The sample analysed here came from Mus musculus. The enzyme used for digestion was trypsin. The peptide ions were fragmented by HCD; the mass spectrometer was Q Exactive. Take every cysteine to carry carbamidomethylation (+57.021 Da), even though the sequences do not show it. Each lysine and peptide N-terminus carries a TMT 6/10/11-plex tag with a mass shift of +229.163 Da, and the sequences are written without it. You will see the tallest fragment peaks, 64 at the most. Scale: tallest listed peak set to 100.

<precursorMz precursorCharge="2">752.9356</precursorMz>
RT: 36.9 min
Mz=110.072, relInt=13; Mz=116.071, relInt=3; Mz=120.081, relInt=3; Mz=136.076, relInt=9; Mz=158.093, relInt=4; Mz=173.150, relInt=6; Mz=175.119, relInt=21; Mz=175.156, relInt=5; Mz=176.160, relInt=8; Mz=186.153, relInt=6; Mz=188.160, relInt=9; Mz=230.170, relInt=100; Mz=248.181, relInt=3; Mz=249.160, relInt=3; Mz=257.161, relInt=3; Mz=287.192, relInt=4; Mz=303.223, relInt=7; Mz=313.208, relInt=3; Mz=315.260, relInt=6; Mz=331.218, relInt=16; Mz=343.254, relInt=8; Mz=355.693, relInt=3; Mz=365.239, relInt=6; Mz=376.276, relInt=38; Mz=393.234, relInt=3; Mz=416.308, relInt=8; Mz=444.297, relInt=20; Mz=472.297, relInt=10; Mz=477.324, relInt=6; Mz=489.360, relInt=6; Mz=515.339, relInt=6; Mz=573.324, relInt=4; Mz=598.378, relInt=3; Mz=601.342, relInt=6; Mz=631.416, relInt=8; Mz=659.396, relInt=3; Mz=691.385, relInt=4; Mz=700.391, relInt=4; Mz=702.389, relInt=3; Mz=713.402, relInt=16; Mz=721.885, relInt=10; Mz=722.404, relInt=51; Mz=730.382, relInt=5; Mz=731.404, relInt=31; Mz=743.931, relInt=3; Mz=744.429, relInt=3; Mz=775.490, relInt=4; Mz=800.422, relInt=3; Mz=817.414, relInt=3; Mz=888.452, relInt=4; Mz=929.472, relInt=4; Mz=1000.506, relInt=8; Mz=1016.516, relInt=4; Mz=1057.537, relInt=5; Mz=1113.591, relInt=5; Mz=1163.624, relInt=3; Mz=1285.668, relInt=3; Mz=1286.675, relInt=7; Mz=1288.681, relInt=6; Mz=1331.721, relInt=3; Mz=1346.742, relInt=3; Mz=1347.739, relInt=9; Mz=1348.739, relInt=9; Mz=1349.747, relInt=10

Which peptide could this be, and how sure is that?
LEEESAQLK
Chance of being right: 99%

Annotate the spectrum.
230.170 -> cleaved tag, 315.260 -> a1, 343.254 -> b1, 376.276 -> y1, 472.297 -> b2, 489.360 -> y2, 601.342 -> b3, 702.389 -> a4, 730.382 -> b4, 743.931 -> prec-18^2, 744.429 -> prec-17^2, 775.490 -> y5, 817.414 -> b5, 888.452 -> b6, 1016.516 -> b7

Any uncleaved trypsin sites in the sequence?
No missed cleavages.

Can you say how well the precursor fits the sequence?
Calculation gives m/z 752.9348, hence an error of +1.1 ppm.